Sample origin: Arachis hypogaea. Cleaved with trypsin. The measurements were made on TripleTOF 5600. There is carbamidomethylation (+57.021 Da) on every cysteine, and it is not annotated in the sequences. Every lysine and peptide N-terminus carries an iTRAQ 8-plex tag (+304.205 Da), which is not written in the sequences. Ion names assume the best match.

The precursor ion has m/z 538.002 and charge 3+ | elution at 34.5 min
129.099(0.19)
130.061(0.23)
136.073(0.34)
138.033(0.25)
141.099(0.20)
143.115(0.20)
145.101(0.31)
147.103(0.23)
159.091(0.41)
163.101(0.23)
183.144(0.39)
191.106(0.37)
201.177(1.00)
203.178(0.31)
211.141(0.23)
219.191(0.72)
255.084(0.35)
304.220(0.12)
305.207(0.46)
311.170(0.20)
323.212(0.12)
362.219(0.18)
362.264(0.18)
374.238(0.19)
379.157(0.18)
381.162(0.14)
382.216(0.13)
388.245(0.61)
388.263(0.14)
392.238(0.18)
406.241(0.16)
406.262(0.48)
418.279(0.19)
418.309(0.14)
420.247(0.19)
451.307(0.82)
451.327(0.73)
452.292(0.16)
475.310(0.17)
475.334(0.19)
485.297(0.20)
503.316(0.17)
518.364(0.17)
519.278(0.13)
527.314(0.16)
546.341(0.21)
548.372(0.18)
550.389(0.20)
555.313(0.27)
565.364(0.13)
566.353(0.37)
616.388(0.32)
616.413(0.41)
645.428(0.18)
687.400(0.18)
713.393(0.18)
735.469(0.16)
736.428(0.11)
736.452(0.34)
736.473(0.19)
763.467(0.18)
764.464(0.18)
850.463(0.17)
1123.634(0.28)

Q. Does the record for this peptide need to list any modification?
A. No modification to report.

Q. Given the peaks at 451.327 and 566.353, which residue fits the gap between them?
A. A residue mass of 115.027, that of aspartate (D), matches the observed gap of 115.026.

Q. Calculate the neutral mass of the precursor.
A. It comes to 1610.984 Da, via (m/z − 1.00728) × 3.

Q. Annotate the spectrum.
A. [(451.327, "y1"), (406.262, "b1"), (566.353, "y2"), (736.452, "y4"), (546.341, "y7-H2O^2"), (485.297, "b2-H2O"), (763.467, "b4"), (503.316, "b2"), (735.469, "a4")]

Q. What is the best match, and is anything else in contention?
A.
1) TPLFLGLDK	99%